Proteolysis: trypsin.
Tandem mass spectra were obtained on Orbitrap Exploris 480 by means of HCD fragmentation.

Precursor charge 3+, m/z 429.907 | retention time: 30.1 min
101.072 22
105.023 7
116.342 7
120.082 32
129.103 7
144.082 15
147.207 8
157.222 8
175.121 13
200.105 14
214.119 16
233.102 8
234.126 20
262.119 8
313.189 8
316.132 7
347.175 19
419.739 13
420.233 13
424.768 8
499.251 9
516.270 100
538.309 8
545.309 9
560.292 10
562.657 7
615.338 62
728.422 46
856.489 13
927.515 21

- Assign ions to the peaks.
  101.072 [imm(Q)], 120.082 [imm(F)], 175.121 [y1], 200.105 [int. AQ], 214.119 [b2], 234.126 [int. NF-CO], 262.119 [int. NF], 313.189 [int. AQL], 347.175 [int. FAQ], 420.233 [y7-NH3^2], 499.251 [y4-NH3], 516.270 [y4], 560.292 [b5], 615.338 [y5], 728.422 [y6], 856.489 [y7], 927.515 [y8]

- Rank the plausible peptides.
  VNFAQLVGFHR (99%)

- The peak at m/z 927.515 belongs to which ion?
  m/z 927.515: y8, the last 8 residues (AQLVGFHR), charge 1+.

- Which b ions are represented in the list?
  b2 and b5.

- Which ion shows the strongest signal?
  The ion y4 gives the peak at m/z 516.270; it corresponds to the last 4 residues (GFHR), charge 1+.

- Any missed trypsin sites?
  No missed sites.